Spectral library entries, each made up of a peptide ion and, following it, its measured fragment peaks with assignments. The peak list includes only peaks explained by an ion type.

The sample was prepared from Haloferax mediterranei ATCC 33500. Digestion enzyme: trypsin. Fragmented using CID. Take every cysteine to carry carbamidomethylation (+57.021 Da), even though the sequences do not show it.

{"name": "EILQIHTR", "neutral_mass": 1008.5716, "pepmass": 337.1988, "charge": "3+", "msms": [[84.043, 5, "imm(E-H2O)"], [86.096, 100, "imm(L/I)"], [87.100, 4, "imm(L/I) isotope"], [101.070, 7, "imm(Q)"], [102.056, 4, "a1"], [110.071, 8, "imm(H)"], [175.121, 5, "y1"], [207.117, 8, "y3++"], [215.140, 4, "a2"], [225.122, 7, "b2-H2O"], [242.148, 3, "int LQ"], [254.656, 3, "y4-H2O++"], [263.662, 12, "y4++"], [276.164, 6, "y2"], [318.685, 11, "y5-H2O++"], [327.688, 32, "y5++"], [375.221, 2, "y6-H2O++"], [384.230, 56, "y6++"], [413.225, 19, "y3"], [526.310, 14, "y4"]]}
Posterior probability: 99%